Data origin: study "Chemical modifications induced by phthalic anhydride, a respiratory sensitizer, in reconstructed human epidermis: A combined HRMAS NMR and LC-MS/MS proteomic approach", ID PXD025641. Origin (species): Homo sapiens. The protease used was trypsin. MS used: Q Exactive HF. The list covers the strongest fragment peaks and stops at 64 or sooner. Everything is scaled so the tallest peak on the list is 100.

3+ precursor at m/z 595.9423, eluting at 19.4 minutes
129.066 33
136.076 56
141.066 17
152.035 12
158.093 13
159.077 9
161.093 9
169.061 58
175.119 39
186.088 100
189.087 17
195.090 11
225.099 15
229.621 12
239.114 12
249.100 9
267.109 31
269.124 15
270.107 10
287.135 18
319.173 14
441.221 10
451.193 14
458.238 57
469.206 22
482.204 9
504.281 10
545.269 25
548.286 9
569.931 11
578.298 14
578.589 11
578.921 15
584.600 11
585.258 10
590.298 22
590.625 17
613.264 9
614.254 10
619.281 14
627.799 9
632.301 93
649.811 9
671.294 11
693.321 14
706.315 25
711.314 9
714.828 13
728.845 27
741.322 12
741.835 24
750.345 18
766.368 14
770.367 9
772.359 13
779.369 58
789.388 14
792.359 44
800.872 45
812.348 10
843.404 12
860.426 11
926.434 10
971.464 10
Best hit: GQTASSHEQAR[+0.9840]SSPGER - 90%
PTMs: citrullination on R11 | Monoisotopic mass: 1784.8038 Da | Precursor error: +0.7 ppm | Matched intensity: 60% | Bond coverage: 11 of 16 | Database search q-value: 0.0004 | Organism: Homo sapiens | Order taken from the database: G1-Q2, H7-Q9, P14-G15
Peak identities:
| m/z | ion |
|---|---|
| 141.066 | int. AS-18 |
| 158.093 | a2 |
| 159.077 | int. AS |
| 169.061 | b2-17 |
| 175.119 | y1 |
| 186.088 | b2 |
| 225.099 | int. SH |
| 229.621 | y4^2 |
| 239.114 | int. HE-28 |
| 249.100 | int. HE-18 |
| 267.109 | int. HE |
| 269.124 | b3-18 |
| 270.107 | b3-17 |
| 287.135 | b3 |
| 458.238 | y4 |
| 482.204 | int. SHEQ |
| 545.269 | y5 |
| 619.281 | y11-17^2 |
| 627.799 | y11^2 |
| 632.301 | y6 |
| 706.315 | y13-17^2 |
| 714.828 | y13^2 |
| 741.835 | b15^2 |
| 750.345 | y14^2 |
| 772.359 | y7-17 |
| 789.388 | y7 |
| 792.359 | y15-17^2 |
| 800.872 | y15^2 |
| 843.404 | y8-17 |
| 860.426 | y8 |
| 971.464 | y9-17 |